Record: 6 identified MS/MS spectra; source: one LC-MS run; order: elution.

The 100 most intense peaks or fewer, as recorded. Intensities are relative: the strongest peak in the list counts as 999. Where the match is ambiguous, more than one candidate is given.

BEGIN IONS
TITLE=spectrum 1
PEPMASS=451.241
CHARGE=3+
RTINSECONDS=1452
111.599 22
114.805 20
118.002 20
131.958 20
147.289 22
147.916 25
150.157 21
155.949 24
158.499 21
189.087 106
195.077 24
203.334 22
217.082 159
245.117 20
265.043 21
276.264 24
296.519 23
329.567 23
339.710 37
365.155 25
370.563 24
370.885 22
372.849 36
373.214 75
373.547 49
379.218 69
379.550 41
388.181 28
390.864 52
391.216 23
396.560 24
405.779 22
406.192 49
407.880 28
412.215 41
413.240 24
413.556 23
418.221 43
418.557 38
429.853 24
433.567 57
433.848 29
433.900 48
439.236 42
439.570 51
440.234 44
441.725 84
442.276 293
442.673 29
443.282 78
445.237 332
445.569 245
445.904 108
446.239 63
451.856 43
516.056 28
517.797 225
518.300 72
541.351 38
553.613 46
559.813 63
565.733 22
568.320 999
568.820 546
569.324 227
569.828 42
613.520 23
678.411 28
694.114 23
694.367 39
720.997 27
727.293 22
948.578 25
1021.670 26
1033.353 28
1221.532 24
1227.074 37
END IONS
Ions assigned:
442.276 → y4+
541.351 → y5+
678.411 → y6+
339.710 → y6++
517.797 → y10++
568.320 → y11++
379.218 → y11+++
217.082 → b2+
406.192 → b8++
559.813 → y11-NH3++
189.087 → a2+
445.237 → p-H2O+++
379.550 → y11+++ iso1
443.282 → y4+ iso1
445.569 → p-H2O+++ iso1
445.904 → p-H2O+++ iso2
446.239 → p-H2O+++ iso3
518.300 → y10++ iso1
568.820 → y11++ iso1
569.324 → y11++ iso2
569.828 → y11++ iso3
Assignment: SETGNGKHVPRAV, probability 90%
Formula: C56H94N20O19
Bond coverage: 5 of 12
Measured neutral mass: 1350.701 Da
Order not fixed by the main ion series: S1-E2, G4-K7, P10-V13

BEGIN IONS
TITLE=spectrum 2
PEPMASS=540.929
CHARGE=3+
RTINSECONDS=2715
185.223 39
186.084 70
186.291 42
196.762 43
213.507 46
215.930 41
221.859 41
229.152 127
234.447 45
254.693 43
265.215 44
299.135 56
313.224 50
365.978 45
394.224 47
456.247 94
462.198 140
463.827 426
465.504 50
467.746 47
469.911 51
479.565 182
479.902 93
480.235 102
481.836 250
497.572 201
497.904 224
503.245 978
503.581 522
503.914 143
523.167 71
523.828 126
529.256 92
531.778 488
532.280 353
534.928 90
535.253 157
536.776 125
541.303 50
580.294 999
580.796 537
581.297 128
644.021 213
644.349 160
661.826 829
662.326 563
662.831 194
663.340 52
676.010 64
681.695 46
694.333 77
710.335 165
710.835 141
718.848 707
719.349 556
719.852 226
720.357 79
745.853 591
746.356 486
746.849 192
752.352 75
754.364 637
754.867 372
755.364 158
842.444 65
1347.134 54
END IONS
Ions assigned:
536.776 → y9++
580.294 → y10++
661.826 → y11++
718.848 → y12++
479.565 → y12+++
754.364 → y13++
503.245 → y13+++
299.135 → b3+
462.198 → b4+
752.352 → b13++
710.335 → y12-NH3++
745.853 → y13-NH3++
534.928 → p-H2O+++
535.253 → p-NH3+++
479.902 → y12+++ iso1
480.235 → y12+++ iso2
503.581 → y13+++ iso1
503.914 → y13+++ iso2
580.796 → y10++ iso1
581.297 → y10++ iso2
662.326 → y11++ iso1
662.831 → y11++ iso2
710.835 → y12-NH3++ iso1
719.349 → y12++ iso1
719.852 → y12++ iso2
720.357 → y12++ iso3
746.356 → y13-NH3++ iso1
754.867 → y13++ iso1
755.364 → y13++ iso2
Assignment: [Acetyl]-AANYSSTSTRREHV, probability 90%
Formula: C66H105N23O25
Bond coverage: 6 of 13
Measured neutral mass: 1619.765 Da
Order not fixed by the main ion series: S6-H13

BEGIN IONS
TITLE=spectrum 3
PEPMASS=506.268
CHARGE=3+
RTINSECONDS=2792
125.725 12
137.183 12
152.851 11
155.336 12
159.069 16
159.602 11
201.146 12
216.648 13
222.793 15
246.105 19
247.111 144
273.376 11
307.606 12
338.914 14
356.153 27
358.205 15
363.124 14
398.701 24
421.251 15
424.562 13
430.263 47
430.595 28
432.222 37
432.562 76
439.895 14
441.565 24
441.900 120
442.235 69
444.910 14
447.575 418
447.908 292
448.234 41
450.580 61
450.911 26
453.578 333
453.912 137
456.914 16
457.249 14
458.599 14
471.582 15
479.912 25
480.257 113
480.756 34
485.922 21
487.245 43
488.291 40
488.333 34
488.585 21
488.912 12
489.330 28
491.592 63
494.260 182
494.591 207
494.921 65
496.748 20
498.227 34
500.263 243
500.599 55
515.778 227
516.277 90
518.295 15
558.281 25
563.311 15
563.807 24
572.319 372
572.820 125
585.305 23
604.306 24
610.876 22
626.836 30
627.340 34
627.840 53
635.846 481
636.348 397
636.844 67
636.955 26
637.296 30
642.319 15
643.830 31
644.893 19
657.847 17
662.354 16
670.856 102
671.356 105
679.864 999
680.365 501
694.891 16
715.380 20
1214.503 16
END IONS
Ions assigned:
247.111 → y2+
604.306 → y5+
480.257 → y8++
515.778 → y9++
572.319 → y10++
679.864 → y12++
453.578 → y12+++
715.380 → y13++
246.105 → b3+
487.245 → b5+
558.281 → b6+
635.846 → b12++
563.311 → y10-H2O++
563.807 → y10-NH3++
627.840 → y11-NH3++
670.856 → y12-H2O++
671.356 → y12-NH3++
356.153 → b4-H2O+
448.234 → b9-H2O++
626.836 → b12-H2O++
627.340 → b12-NH3++
500.263 → p-H2O+++
358.205 → internal-KQT
453.912 → y12+++ iso1
480.756 → y8++ iso1
500.599 → p-H2O+++ iso1
516.277 → y9++ iso1
572.820 → y10++ iso1
636.348 → b12++ iso1
680.365 → y12++ iso1
Assignment: SASQLARAQKQTPM, probability 99%
Formula: C62H109N21O21S
Bond coverage: 8 of 13
Measured neutral mass: 1515.782 Da
Order not fixed by the main ion series: R7-Q9, K10-T12, P13-M14

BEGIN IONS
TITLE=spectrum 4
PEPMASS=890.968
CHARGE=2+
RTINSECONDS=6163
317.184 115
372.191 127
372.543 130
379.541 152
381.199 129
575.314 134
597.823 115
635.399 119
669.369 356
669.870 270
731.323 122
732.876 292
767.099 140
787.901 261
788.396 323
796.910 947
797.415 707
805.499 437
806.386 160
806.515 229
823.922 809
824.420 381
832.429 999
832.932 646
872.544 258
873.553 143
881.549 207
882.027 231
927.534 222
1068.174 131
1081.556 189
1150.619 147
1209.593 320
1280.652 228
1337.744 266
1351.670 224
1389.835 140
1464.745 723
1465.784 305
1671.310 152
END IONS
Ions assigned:
317.184 → y3+
927.534 → y9+
1337.744 → y13+
669.369 → y13++
1081.556 → b10+
1209.593 → b11+
1280.652 → b12+
1351.670 → b13+
1464.745 → b14+
732.876 → b14++
796.910 → b15++
832.429 → b16++
787.901 → b15-H2O++
788.396 → b15-NH3++
823.922 → b16-NH3++
669.870 → y13++ iso1
797.415 → b15++ iso1
824.420 → b16-NH3++ iso1
832.932 → b16++ iso1
Assignment: TDNLPNQARAQAALQAV, probability 99%
Formula: C74H125N25O26
Bond coverage: 9 of 16
Measured neutral mass: 1779.921 Da
Order not fixed by the main ion series: T1-L4, P5-A8, R9-A10

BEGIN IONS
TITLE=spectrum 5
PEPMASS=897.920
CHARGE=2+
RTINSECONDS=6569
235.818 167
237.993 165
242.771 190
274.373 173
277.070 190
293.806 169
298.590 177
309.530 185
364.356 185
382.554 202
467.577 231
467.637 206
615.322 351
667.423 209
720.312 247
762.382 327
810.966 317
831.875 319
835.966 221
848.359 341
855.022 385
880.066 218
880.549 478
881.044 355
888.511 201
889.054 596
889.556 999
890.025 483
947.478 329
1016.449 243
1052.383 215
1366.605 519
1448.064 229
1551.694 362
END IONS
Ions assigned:
615.322 → y5+
762.382 → y6+
947.478 → y8+
720.312 → b5+
848.359 → b6+
1366.605 → b10+
1551.694 → b12+
831.875 → b13-NH3++
Assignment: YNQWQQGQFWGQKP, probability 90%
Formula: C84H111N23O22
Bond coverage: 6 of 13
Measured neutral mass: 1793.825 Da
Order not fixed by the main ion series: Y1-Q5, G7-Q8, G11-Q12, K13-P14

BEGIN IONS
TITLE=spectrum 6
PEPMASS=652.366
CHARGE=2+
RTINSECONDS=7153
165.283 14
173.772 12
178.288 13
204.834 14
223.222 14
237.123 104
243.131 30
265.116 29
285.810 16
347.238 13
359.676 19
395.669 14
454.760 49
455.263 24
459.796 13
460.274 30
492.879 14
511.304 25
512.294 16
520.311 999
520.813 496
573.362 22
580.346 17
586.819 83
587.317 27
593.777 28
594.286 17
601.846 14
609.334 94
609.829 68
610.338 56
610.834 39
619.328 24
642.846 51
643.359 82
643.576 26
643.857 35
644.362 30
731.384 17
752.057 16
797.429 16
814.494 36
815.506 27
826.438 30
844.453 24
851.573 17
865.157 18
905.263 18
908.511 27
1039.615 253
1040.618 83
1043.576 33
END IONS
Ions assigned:
460.274 → y4+
573.362 → y5+
814.494 → y8+
1039.615 → y10+
520.311 → y10++
601.846 → y11++
265.116 → b2+
731.384 → b7+
844.453 → b8+
1043.576 → b10+
586.819 → b11++
243.131 → y2-H2O+
511.304 → y10-H2O++
826.438 → b8-H2O+
237.123 → a2+
643.359 → p-H2O++
580.346 → internal-PQGLAL
520.813 → y10++ iso1
587.317 → b11++ iso1
643.857 → p-H2O++ iso1
644.362 → p-H2O++ iso2
1040.618 → y10+ iso1
Assignment: TYPQGLALAKEI, probability 99%
Formula: C60H98N14O18
Bond coverage: 7 of 11
Measured neutral mass: 1302.717 Da
Order not fixed by the main ion series: P3-Q4, G5-A7, A9-K10

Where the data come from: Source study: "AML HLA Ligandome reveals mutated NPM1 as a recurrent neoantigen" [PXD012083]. Taxon: Homo sapiens. Data were acquired on peptides that had not been treated with a protease. Fragmentation | CID.